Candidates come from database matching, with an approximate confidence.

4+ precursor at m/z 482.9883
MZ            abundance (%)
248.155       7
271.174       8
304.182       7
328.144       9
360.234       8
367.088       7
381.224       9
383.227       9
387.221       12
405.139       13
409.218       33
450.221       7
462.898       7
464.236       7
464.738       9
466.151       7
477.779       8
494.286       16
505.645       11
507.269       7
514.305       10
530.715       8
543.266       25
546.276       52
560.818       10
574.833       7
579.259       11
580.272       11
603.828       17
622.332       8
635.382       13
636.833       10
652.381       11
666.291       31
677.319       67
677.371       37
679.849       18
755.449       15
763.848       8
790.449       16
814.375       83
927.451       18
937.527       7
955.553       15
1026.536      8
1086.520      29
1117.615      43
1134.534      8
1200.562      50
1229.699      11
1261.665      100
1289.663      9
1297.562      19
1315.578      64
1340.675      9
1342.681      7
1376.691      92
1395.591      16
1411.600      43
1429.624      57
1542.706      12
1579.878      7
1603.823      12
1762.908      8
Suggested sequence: VSVTINDDGTLHMHFSR (confident)
Modified residues: none
Formula: C82H129N25O27S
Calculated monoisotopic mass: 1927.9210 Da
Explained intensity: 41%
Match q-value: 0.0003
Protein match: RNA-binding protein NOB1 (Nob1, Q8BW10)
Residues: 287-303
Organism: Mus musculus
Ions assigned: 387.221 (b4+), 409.218 (y3+), 464.236 (y7++), 543.266 (y9++), 546.276 (y4+), 677.319 (y5+), 814.375 (y6+), 927.451 (y7+), 1200.562 (y10+), 1297.562 (y11-H2O+), 1315.578 (y11+), 1411.600 (y12-H2O+), 1429.624 (y12+), 1542.706 (y13+)

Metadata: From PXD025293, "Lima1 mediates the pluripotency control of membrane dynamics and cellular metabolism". The origin of the sample is Mus musculus. Sample conditions: treatment: proximity-dependent biotinylation of Lima1 interactors; extract: anti-biotin antibody enrichment of biotinylated peptides. Proteins were cut into peptides with trypsin. Mass spectrometer: timsTOF Pro. These are deconvoluted peaks, so an ion of higher charge, the precursor included, can appear at its 1+ m/z.